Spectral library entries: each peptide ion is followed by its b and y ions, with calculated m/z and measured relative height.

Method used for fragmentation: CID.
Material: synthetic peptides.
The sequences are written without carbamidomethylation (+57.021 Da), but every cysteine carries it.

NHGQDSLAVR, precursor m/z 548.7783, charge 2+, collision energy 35
175.119 4 y(1)+
252.109 37 b(2)+
274.187 4 y(2)+
309.131 5 b(3)+
345.224 4 y(3)+
437.189 4 b(4)+
458.309 2 y(4)+
461.723 1 b(9)++
491.757 43 y(9)++
545.341 2 y(5)+
660.367 12 y(6)+
752.332 2 b(7)+
788.426 15 y(7)+
823.369 3 b(8)+
845.448 100 y(8)+
922.438 5 b(9)+

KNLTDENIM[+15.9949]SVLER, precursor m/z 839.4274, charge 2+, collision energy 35
304.162 8 y(2)+
417.246 46 y(3)+
516.314 15 y(4)+
572.304 69 b(5)+
603.346 54 y(5)+
687.850 15 b(12)++
701.346 31 b(6)+
750.381 69 y(6)+
752.372 8 b(13)++
775.380 62 y(13)++
815.389 15 b(7)+
863.466 23 y(7)+
928.473 31 b(8)+
977.508 54 y(8)+
1075.509 8 b(9)+
1106.551 100 y(9)+
1221.578 62 y(10)+
1261.609 15 b(11)+
1322.626 62 y(11)+
1374.693 8 b(12)+
1435.710 38 y(12)+
1503.736 23 b(13)+
1549.753 31 y(13)+

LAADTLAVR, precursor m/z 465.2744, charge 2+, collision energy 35
175.119 5 y(1)+
185.128 30 b(2)+
256.166 6 b(3)+
274.187 7 y(2)+
345.224 17 y(3)+
371.193 10 b(4)+
408.732 3 y(8)++
458.309 12 y(4)+
472.240 2 b(5)+
559.356 17 y(5)+
585.324 8 b(6)+
656.361 6 b(7)+
674.383 22 y(6)+
745.420 100 y(7)+
755.430 5 b(8)+
816.457 11 y(8)+

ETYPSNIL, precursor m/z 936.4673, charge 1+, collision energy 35
491.214 1 b(4)+
543.314 100 y(5)+
692.289 8 b(6)+
706.377 44 y(6)+
805.373 82 b(7)+

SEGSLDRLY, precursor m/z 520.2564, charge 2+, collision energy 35
182.081 18 y(1)+
217.082 28 b(2)+
274.103 5 b(3)+
295.165 6 y(2)+
361.135 8 b(4)+
412.219 7 y(7)++
429.719 13 b(8)++
451.266 8 y(3)+
474.219 8 b(5)+
476.740 2 y(8)++
566.293 34 y(4)+
589.246 4 b(6)+
679.377 27 y(5)+
745.348 12 b(7)+
766.409 9 y(6)+
823.431 100 y(7)+
858.432 53 b(8)+

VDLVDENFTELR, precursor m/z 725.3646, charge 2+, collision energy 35
215.103 1 b(2)+
288.203 14 y(2)+
328.187 28 b(3)+
390.206 3 y(6)++
417.246 13 y(3)+
427.255 16 b(4)+
454.727 1 y(7)++
518.293 30 y(4)+
542.282 10 b(5)+
561.775 3 y(9)++
618.317 30 y(10)++
665.362 18 y(5)+
671.325 8 b(6)+
675.830 5 y(11)++
779.405 27 y(6)+
785.368 12 b(7)+
908.447 23 y(7)+
932.436 14 b(8)+
1023.474 100 y(8)+
1033.484 5 b(9)+
1122.543 27 y(9)+
1162.526 9 b(10)+
1235.627 6 y(10)+
1275.610 6 b(11)+